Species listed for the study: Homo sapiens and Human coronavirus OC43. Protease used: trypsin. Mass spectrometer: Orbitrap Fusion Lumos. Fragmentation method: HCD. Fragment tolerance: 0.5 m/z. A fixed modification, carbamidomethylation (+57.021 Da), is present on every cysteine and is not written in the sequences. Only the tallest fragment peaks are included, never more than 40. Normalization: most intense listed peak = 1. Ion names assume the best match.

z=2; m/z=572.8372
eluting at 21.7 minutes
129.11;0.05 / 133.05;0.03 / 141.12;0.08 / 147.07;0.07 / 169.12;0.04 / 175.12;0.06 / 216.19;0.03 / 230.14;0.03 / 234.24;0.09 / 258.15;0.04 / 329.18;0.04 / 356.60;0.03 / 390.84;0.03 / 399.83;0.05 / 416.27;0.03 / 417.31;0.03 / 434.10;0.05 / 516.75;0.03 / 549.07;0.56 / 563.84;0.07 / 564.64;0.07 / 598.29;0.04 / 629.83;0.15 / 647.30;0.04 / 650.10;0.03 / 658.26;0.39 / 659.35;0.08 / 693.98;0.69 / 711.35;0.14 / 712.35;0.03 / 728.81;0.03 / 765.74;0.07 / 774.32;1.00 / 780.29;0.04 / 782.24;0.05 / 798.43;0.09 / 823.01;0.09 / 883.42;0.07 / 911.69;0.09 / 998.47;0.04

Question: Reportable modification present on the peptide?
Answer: Negative.

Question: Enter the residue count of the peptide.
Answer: The peptide is 10 residues long.

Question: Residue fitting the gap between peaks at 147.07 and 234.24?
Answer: With a residue mass of 87.03, serine (S) matches the gap of 87.17.

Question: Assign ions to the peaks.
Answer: 711.35 (b6), 911.69 (b8), 234.24 (y2), 798.43 (b7), 147.07 (y1), 883.42 (a8), 563.84 (precursor-H2O++), 434.10 (y4), 258.15 (a2), 780.29 (b7-H2O), 598.29 (b5), 998.47 (b9), 416.27 (y4-H2O), 216.19 (y2-H2O), 712.35 (b6 isotope)

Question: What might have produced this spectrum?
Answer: REAQLLSLSK
Confidence: 0.99

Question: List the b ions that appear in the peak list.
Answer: b5, b6, b7, b8 and b9.